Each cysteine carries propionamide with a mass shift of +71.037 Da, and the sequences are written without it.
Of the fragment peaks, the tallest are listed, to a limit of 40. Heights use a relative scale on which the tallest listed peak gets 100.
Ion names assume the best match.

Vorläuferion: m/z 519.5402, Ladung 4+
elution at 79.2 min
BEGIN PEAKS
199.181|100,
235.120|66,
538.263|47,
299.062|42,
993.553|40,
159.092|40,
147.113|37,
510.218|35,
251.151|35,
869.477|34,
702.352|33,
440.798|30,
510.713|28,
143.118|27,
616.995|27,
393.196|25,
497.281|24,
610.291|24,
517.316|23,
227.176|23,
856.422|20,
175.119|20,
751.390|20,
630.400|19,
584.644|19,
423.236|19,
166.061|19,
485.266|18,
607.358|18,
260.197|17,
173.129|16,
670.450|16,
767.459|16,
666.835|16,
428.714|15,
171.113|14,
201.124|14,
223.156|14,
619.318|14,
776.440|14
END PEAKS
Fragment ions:
- 199.181: a2
- 993.553: y8
- 159.092: W immonium
- 147.113: y1
- 616.995: y15^3
- 497.281: y8^2
- 517.316: y4
- 227.176: b2
- 751.390: y12^2
- 630.400: y5
- 584.644: y14^3
- 485.266: int. PHLH
- 260.197: y2
- 767.459: y6
Candidate: LLPHLHWNAPEHLAWLK
How sure: confident, 99%
Other possibilities: nothing close
Modified residues: none | Elemental formula: C101H147N27O21 | Matched intensity: 39% | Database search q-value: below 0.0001 | Observed mass: 2074.132 Da | Stretches of unproven order: H4-L5, H6-A9, P10-E11, A14-W15

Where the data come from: organism=Homo sapiens. Digestion protease: trypsin. The fragmentation method was HCD, and the measurements were made on Q Exactive HF.